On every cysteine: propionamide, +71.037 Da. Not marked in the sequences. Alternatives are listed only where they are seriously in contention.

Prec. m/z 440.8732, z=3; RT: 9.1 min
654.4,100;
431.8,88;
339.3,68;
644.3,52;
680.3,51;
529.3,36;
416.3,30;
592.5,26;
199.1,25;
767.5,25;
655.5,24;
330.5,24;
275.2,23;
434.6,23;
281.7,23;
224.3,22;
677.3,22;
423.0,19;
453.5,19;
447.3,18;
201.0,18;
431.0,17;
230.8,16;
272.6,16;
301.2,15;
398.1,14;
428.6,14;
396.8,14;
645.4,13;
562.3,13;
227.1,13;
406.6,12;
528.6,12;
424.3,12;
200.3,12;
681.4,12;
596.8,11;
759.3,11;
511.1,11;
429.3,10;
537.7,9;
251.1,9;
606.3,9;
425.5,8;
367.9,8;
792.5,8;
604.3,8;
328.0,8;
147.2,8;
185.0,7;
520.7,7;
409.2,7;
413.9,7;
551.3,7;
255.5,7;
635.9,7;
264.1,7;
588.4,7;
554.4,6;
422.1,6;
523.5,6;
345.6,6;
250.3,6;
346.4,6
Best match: HYDIDDDTAKK (99%)
Formula: C56H85N15O22
Calculated monoisotopic mass: 1319.5994 Da
Error: -1.2 ppm
Protein match: Phosphoglycolate phosphatase (CPZ25_018625, A0A4P9CCE0)
Position in protein: 58-68
Precursor neutral mass: 1319.598 Da
Order not shown by the fragments: T8-A9
Annotation:
y1 147.2
y4++ 224.3
y2 275.2
y5++ 281.7
b2 301.2
y6++ 339.3
y7++ 396.8
b3 416.3
y4 447.3
y8++ 453.5
y9++ 511.1
b4 529.3
y5 562.3
y10++ 592.5
b5 644.3
b5 M+1 645.4
y6 677.3
b6 759.3
y7 792.5

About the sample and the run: Sampled organism(s): Eubacterium maltosivorans. Recorded for this sample: material: cells; time: late exponential phase. Protease used: trypsin. Data were collected with CID fragmentation on LTQ Orbitrap. The fragment scans are low resolution (about ±0.5 m/z).